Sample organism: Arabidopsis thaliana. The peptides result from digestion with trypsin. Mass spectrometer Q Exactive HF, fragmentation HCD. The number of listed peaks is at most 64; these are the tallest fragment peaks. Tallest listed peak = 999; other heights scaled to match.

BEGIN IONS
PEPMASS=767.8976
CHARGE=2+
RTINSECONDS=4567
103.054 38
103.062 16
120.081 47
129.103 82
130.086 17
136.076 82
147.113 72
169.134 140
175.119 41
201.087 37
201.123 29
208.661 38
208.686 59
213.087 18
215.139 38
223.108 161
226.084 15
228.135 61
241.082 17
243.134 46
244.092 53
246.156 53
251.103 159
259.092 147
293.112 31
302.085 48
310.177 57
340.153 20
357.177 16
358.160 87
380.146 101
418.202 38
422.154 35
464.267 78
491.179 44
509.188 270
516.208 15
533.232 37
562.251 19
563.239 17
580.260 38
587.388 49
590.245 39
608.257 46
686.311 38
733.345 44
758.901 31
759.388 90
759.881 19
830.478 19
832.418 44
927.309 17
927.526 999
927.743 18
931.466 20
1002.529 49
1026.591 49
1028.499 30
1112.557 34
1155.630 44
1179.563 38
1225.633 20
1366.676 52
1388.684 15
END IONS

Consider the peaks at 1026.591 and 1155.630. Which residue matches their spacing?
The observed gap, 129.039, agrees with the residue mass of glutamate (E), 129.043.

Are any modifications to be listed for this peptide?
No, none.

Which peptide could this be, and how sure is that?
1. SYEEVPGADSLVIR 0.90

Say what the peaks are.
136.076	imm. Y
175.119	y1+
201.123	int. SL
223.108	a2+
241.082	int. EE-H2O
244.092	int. GAD
251.103	b2+
259.092	int. EE
293.112	int. YE
340.153	int. EEV-H2O
358.160	int. EEV
380.146	b3+
422.154	int. YEE
464.267	y9++
491.179	b4-H2O+
509.188	b4+
580.260	a5+
587.388	y5+
590.245	b5-H2O+
608.257	b5+
830.478	y8+
927.526	y9+
1026.591	y10+
1155.630	y11+

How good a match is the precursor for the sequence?
Taking 767.8910 as the calculated m/z, the error equals +8.6 ppm.

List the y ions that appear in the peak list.
y1, y5, y8, y9, y10 and y11.

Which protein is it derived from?
Histone acetyltransferase HAC5 (HAC5, Q9LE42), residues 1098 to 1111 (other genes whose proteins hold it: 2).